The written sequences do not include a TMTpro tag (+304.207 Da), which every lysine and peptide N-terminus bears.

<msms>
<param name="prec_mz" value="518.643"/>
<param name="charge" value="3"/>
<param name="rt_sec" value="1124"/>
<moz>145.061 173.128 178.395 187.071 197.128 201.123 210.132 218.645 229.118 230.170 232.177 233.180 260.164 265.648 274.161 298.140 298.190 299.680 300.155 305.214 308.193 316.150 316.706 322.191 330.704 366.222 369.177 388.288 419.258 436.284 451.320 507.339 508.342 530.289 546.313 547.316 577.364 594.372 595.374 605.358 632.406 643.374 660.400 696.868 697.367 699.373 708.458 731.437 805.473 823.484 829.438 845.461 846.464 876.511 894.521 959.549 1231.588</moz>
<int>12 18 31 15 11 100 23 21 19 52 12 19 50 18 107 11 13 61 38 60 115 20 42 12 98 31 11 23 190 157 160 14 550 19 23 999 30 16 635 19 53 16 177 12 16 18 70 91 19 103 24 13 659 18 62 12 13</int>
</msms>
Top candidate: NQIADLSGK
Reliability: 99%
Chemical formula: C55[13C]14H118N14[15N]4O21
Backbone bonds with an ion: 8 of 8
Protein: Mediator of RNA polymerase II transcription subunit 19 (ROX3, P25046)
Protein positions: 66-74
Neutral mass: 1552.907 Da
Peak assignments: 451.320 = y1 +K, 508.342 = y2 +G, 595.374 = y3 +S, 298.190 = y3^2+, 708.458 = y4 +L, 823.484 = y5 +D, 894.521 = y6 +A, 419.258 = b1 +N, 547.316 = b2 +Q, 660.400 = b3 +I, 731.437 = b4 +A, 846.464 = b5 +D, 959.549 = b6 +L, 577.364 = y3-H2O, 805.473 = y5-H2O, 876.511 = y6-H2O, 530.289 = b2-NH3, 643.374 = b3-NH3, 829.438 = b5-NH3, 632.406 = a3, 145.061 = int SG, 173.128 = int LS-CO, 187.071 = int AD, 201.123 = int LS, 229.118 = int DL, 298.140 = int DLS-H2O, 300.155 = int IAD, 316.150 = int DLS, 305.214 = intact tag

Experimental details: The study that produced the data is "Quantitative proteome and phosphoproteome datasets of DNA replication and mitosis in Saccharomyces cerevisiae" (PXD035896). Sample organism: Saccharomyces cerevisiae. Sample conditions: strain: W303; material: cells; genotype: wild type; medium: YEPD (yeast extract, peptone, glucose); method: TMT isobaric labelling. The peptides result from digestion with trypsin. Precursors were fragmented using HCD.